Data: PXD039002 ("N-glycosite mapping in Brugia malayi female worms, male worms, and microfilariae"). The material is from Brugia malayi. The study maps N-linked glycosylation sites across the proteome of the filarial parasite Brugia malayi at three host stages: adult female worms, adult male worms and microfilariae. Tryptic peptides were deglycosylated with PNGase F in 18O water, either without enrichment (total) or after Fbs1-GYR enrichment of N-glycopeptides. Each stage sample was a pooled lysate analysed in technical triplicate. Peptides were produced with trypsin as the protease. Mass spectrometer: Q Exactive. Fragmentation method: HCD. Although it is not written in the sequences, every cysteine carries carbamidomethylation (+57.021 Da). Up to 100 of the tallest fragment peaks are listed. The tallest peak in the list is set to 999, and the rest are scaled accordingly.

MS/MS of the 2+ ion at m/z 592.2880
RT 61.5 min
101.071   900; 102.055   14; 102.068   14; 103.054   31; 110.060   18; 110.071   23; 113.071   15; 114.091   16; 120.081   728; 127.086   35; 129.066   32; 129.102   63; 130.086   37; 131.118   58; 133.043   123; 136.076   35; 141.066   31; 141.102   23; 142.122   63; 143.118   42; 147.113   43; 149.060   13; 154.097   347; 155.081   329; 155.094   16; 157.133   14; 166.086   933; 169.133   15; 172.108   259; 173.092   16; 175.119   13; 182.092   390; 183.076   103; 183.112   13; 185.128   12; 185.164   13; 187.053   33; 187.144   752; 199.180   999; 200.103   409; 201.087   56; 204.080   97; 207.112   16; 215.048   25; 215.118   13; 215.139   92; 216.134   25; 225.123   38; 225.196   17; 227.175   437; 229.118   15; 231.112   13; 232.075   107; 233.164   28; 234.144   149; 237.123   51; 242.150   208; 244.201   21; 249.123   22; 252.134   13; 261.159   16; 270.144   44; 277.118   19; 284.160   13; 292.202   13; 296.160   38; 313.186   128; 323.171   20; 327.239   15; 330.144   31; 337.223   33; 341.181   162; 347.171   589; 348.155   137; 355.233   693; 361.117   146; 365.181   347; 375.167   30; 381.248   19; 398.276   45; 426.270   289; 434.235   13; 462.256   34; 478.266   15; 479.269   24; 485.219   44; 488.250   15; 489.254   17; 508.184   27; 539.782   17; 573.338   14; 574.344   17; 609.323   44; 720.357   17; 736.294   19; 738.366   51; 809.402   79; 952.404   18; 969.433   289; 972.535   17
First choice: TICAEFLDSK 0.99
PTMs: only the fixed ones
Chemical formula: C51H82N12O18S
Calculated monoisotopic mass: 1182.5591 Da
Mass error: +2.0 ppm
Bond coverage: 7 of 9
Protein: Bm13872 (Bm13872, A0A0K0IZC6)
Taxon: Brugia malayi
Observed mass: 1182.561 Da
Stretches of unproven order: T1-I2, L7-D8
Ion assignments:
E immonium 102.055
F immonium 120.081
y(1)-H2O 129.102
y(1)-NH3 130.086
C(cam) immonium 133.043
y(1) 147.113
a(2) 187.144
b(2) 215.139
y(2)-H2O 216.134
y(2) 234.144
y(5)-H2O++ 296.160
int(AEF-H2O) 330.144
a(3) 347.171
int(AEF) 348.155
int(CAE) 361.117
b(3) 375.167
y(4) 462.256
y(8)++ 485.219
int(CAEF) 508.184
y(5) 609.323
y(6)-H2O 720.357
y(6) 738.366
y(7) 809.402
y(8)-NH3 952.404
y(8) 969.433